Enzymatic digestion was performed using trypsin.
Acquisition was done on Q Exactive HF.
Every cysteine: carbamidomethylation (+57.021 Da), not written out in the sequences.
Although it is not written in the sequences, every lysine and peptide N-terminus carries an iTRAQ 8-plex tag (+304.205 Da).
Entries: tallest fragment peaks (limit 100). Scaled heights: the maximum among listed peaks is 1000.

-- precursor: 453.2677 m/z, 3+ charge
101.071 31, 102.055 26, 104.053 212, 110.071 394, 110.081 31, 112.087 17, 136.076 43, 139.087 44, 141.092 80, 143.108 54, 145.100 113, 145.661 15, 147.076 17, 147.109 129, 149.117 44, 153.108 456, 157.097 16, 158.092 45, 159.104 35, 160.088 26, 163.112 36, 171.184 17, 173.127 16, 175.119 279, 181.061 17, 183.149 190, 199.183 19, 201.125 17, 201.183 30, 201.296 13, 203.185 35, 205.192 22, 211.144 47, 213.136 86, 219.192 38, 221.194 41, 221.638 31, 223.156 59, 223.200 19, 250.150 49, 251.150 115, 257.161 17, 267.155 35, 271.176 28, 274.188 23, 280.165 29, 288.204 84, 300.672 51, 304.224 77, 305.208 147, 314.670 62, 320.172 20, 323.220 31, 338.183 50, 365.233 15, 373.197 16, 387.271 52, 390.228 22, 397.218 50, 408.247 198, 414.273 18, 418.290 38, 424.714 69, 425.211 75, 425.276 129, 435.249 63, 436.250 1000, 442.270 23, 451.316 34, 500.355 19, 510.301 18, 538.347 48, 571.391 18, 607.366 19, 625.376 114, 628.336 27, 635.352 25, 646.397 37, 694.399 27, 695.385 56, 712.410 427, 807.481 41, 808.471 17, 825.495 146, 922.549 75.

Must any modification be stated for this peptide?
No.

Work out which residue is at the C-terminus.
Arginine (R).

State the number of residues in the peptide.
9 residues long.

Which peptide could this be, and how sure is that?
MPLSSIHLR
Chance of being right: 99%

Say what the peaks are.
ion	m/z
imm. M	104.053
imm. H	110.071
imm. R-NH3	112.087
y1-NH3+	158.092
int(LS-CO)	173.127
y1+	175.119
int(PL-CO)	183.149
int(LS)	201.125
int(PL)	211.144
y3++	213.136
int(IH-CO)	223.156
int(IH)	251.150
y2-NH3+	271.176
y2+	288.204
int(SIH-H2O)	320.172
int(SIH)	338.183
b1+	436.250
y4+	538.347
y5-H2O+	607.366
y5+	625.376
int(PLSSIH)	635.352
b3+	646.397
y6-H2O+	694.399
y6-NH3+	695.385
y6+	712.410
y7-H2O+	807.481
y7-NH3+	808.471
y7+	825.495
y8+	922.549
Looks chimeric with: HGEYGFQNALIVR [z=4] - y2+ 274.188, y3+ 387.271, y4+ 500.355, y5+ 571.391, b3+ 628.336